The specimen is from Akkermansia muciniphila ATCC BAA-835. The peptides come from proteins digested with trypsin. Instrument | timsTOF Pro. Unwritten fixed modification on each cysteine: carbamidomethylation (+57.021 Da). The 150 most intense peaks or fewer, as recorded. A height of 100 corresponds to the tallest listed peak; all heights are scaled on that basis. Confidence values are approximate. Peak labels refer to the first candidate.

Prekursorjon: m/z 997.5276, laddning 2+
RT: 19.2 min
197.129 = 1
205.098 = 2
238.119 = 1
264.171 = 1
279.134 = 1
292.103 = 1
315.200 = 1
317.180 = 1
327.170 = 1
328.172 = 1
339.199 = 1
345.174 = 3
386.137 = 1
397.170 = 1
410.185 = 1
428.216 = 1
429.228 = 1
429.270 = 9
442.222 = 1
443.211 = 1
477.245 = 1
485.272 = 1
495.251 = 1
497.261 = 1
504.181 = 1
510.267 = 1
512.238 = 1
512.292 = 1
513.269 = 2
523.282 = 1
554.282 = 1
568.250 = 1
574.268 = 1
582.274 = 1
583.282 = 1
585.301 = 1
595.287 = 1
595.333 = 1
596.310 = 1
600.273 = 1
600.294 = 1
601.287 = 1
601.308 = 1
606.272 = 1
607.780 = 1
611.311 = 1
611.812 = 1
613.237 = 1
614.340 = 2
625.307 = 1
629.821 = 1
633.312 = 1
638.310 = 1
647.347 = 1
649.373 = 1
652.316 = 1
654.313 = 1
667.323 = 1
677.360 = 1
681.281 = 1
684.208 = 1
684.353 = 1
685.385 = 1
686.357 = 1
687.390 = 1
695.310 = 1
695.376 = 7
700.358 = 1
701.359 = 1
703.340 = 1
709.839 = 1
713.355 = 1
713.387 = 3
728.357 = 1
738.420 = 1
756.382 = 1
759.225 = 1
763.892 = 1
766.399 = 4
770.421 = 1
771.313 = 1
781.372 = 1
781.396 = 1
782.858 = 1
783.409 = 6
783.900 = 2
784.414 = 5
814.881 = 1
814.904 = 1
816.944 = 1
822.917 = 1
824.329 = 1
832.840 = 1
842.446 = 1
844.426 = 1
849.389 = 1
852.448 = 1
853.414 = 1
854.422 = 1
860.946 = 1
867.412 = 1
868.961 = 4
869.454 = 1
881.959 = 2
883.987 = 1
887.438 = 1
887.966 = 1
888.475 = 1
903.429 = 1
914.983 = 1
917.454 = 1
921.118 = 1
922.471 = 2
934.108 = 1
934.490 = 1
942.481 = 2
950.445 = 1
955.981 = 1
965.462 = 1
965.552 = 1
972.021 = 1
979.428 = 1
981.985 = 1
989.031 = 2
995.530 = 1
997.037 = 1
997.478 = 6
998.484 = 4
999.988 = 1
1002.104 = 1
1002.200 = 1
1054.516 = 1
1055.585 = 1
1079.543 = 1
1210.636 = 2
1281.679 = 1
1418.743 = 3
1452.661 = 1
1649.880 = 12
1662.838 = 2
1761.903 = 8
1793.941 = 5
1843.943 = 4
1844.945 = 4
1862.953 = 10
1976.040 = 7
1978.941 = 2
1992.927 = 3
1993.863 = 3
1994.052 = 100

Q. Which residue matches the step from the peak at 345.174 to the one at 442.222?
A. Observed 97.048, residue mass 97.053, matched to proline (P).

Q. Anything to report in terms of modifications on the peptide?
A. None to report.

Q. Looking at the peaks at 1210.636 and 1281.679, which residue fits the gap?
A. A residue mass of 71.037, that of alanine (A), matches the observed gap of 71.043.

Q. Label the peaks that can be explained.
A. 317.180 a(4), 327.170 b(4)-H2O, 345.174 b(4), 429.270 y(4), 442.222 b(5), 485.272 a(6), 495.251 b(6)-H2O, 513.269 b(6), 582.274 b(7)-H2O, 600.294 b(7), 614.340 y(6), 685.385 a(8), 695.376 b(8)-H2O, 713.387 b(8), 766.399 b(9)-H2O, 783.409 b(17)++, 816.944 y(17)-NH3++, 822.917 b(18)-H2O++, 852.448 y(8), 868.961 y(18)++, 888.475 y(19)-H2O++, 942.481 b(11), 965.552 y(9), 989.031 precursor-NH3++, 1210.636 y(12), 1281.679 y(13), 1649.880 y(17), 1662.838 b(18), 1761.903 b(19), 1793.941 y(19), 1862.953 b(20), 1994.052 precursor

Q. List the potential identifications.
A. TVGSPASLAGTSLHTGQPVTL
Probability: 99%
Lower-ranked matches: none in contention

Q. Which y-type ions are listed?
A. y4, y6, y8, y9, y12, y13, y17, y18 and y19.